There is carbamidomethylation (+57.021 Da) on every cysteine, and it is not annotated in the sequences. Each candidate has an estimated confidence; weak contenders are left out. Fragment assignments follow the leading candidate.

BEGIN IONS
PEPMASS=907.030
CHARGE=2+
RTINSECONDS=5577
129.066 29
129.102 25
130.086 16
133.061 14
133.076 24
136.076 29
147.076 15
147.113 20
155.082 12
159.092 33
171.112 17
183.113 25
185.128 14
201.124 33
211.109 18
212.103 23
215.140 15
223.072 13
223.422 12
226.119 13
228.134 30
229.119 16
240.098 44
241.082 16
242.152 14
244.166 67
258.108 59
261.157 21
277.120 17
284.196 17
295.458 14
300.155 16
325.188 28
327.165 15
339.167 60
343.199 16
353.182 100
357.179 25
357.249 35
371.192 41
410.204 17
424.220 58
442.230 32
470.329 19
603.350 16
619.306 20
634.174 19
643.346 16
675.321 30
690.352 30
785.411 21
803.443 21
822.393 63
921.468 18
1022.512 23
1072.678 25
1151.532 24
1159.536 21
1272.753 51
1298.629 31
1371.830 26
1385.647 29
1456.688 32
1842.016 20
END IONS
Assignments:
147.113 → y1 +K
244.166 → y2 +P
357.249 → y3 +I
470.329 → y4 +I
1072.678 → y10
1272.753 → y12 +AE
1371.830 → y13 +V
258.108 → b2 +EQ
371.192 → b3 +L
442.230 → b4 +A
129.102 → y1-H2O
130.086 → y1-NH3
240.098 → b2-H2O
241.082 → b2-NH3
353.182 → b3-H2O
424.220 → b4-H2O
343.199 → a3
242.152 → int AVA
284.196 → int LAV
300.155 → int VAE
Top candidate: EQLAVAEFASALLIIPK (very strong, 99%)
PTMs: none
Chemical formula: C85H141N19O24
Calculated mass: 1812.0397 Da
Matched intensity: 41%
Cleavages seen: 9 of 16
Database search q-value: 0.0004
Neutral mass: 1812.045 Da
Order taken from the database: E1-Q2, A6-E7, F8-L13

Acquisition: The peptides come from proteins digested with trypsin. Fragment ions were generated by HCD.